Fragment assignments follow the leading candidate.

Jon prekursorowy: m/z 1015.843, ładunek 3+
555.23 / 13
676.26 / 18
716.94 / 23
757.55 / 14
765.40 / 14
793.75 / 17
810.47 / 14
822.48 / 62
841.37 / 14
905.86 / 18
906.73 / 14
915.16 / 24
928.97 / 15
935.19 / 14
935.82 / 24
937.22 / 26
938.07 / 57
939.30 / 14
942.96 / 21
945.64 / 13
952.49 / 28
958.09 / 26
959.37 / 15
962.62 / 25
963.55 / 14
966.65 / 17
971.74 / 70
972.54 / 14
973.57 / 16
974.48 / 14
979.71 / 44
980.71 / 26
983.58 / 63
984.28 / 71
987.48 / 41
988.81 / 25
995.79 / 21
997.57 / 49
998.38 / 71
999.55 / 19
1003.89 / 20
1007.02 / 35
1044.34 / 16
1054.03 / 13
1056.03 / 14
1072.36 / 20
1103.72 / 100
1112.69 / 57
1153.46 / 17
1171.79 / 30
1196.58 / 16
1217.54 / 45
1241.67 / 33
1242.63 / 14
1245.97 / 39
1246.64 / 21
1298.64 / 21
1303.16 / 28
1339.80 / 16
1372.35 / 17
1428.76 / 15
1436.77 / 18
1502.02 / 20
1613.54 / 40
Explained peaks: 765.40 y6, 822.48 y7, 1103.72 y10, 1217.54 y11, 716.94 y14++, 938.07 y18++, 987.48 y19++, 1044.34 y20++, 1245.97 y24++, 555.23 b6, 959.37 b10, 1171.79 b12, 915.16 b19++, 1056.03 b22++, 1112.69 b23++, 1298.64 b27++
Peptide call: VADGVISTSELVNNTLGSANPALGEDAFQR [0.90]
Mods: none
Formula: C129H209N37O48
Explained intensity: 32%
Bonds covered: 11 of 29
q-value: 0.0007
Neutral mass: 3044.507 Da

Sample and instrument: The specimen is from Bacteroides thetaiotaomicron. Proteins were digested with trypsin. The instrument in this experiment was LTQ Orbitrap Classic; ions were fragmented by CID. Fragment tolerance: 0.5 m/z.